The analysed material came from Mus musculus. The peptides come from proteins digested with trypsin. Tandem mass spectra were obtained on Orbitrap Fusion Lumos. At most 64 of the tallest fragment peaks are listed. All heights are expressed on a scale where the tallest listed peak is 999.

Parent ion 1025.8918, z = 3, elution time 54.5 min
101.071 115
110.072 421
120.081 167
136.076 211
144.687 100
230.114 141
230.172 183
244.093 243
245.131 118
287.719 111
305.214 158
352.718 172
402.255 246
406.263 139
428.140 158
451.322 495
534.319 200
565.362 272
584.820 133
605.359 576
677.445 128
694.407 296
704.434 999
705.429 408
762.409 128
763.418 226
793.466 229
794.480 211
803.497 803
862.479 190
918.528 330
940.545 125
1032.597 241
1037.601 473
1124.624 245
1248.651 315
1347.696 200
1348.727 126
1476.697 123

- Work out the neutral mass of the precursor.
  3074.654 Da [(m/z − 1.00728) × 3].

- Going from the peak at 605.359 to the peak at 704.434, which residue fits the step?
  The interval measures 99.075 and matches valine (V), residue mass 99.068.

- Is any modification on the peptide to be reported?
  Yes. To report: a TMTpro tag on the N-terminus and a TMTpro tag on K22.

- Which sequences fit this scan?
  {"[TMTpro]-TQAVVDQSDVYTQVLSPFVENK[TMTpro]": "99%"}

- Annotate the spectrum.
  704.434: b4 | 803.497: b5 | 605.359: b3 | 451.322: y1 | 1037.601: y6 | 918.528: b6 | 1248.651: b9 | 694.407: y3 | 565.362: y2 | 1124.624: y7 | 244.093: internal-DQ | 793.466: y4 | 136.076: imm. Y | 534.319: b2 | 1347.696: b10 | 120.081: imm. F | 305.214: whole tag | 230.114: internal-TQ | 406.263: b1 | 940.545: y5 | 245.131: internal-PF | 101.071: imm. Q

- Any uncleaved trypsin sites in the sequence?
  None were missed.

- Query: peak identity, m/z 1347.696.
  m/z 1347.696 is identified as b10, representing the first 10 residues (TQAVVDQSDV), charge 1+.

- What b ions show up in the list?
  b1, b2, b3, b4, b5, b6, b9 and b10.